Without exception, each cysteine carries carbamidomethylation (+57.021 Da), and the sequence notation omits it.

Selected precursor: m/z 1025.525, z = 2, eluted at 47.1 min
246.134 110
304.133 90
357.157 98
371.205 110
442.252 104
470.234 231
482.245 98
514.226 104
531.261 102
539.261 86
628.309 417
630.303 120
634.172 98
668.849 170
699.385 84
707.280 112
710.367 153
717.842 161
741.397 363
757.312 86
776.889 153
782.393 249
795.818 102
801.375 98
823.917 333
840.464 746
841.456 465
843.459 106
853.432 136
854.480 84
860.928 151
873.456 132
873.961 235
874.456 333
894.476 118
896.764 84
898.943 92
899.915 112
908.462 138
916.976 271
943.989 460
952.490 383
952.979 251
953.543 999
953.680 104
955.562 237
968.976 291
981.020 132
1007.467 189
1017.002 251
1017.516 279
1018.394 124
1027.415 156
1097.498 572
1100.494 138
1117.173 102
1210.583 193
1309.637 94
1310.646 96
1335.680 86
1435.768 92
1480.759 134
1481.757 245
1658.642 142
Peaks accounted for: y(10) at 1097.498, y(11) +I at 1210.583, y(12) +V at 1309.637, y(19)^2+ at 968.976, b(5) at 470.234, b(7) +TG at 628.309, b(8) +I at 741.397, b(9) +V at 840.464, b(10) +I at 953.543, b(16)^2+ at 823.917, b(17)^2+ +V at 873.456, b(18)^2+ +S at 916.976, b(19)^2+ +A at 952.490, y(15)-NH3^2+ at 782.393, parent-NH3^2+ at 1017.002, int(PMGA) at 357.157, b(17)^2+ 13C at 873.961, b(17)^2+ 13C2 at 874.456, y(12) 13C at 1310.646
Interpretation: IPMGATGIVIPHWTGDVSAQ [confident]
Molecular formula: C92H144N24O27S
Source protein: Major capsid protein (14, Q9B0A7)
Location: 47-66
Precursor neutral mass: 2049.035 Da
Specificity: one end was not made by the enzyme
Residues the ladder does not order: P2-A5, T6-G7, P11-D16

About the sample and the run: organism=Mycobacterium phage Bxb1. Pelleted phage particles lysed in 5% SDS/TEAB, S-trap trypsin digestion, desalting; nanoElute 2 with Aurora C18 column, 60 min gradient, timsTOF Pro 2 DDA-PASEF. The protease here was trypsin. Mass spectrometer used: timsTOF Pro 2.